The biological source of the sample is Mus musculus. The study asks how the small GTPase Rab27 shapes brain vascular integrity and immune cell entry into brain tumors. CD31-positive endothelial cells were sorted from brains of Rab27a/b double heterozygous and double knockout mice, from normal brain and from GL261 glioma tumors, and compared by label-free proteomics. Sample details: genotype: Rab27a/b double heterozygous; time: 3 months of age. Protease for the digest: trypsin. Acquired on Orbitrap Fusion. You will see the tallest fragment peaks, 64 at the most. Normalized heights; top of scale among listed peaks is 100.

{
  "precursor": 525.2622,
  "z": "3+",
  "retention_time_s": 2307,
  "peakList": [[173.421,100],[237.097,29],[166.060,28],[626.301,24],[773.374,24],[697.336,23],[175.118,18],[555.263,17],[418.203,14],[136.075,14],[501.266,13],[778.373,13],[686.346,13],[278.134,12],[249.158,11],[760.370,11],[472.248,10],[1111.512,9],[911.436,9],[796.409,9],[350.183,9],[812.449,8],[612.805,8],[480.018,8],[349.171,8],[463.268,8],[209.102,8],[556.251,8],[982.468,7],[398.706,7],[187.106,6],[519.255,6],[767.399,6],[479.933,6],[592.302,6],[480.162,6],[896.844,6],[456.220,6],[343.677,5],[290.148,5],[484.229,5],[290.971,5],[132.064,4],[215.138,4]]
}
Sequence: [+27.9949]-HALLEADVAAHQDR (fairly confident)
Molecular formula: C66H104N22O23; Bonds covered: 13 of 13; From protein: Spectrin alpha chain, non-erythrocytic 1 (Sptan1, P16546); Organism: Mus musculus; Measured neutral mass: 1572.765 Da; Order not shown by the fragments: none
Peaks accounted for:
ion	m/z
b1	166.060
y1	175.118
a2	209.102
b2	237.097
y4²⁺	278.134
y2	290.148
y6²⁺	349.171
b3	350.183
y7²⁺	398.706
y3	418.203
y8²⁺	456.220
b4	463.268
precursor-H2O³⁺	519.255
y4	555.263
y10²⁺	556.251
b5	592.302
y11²⁺	612.805
y5	626.301
y6	697.336
b7-H2O	760.370
b7	778.373
y7	796.409
y8	911.436
y9	982.468
y10	1111.512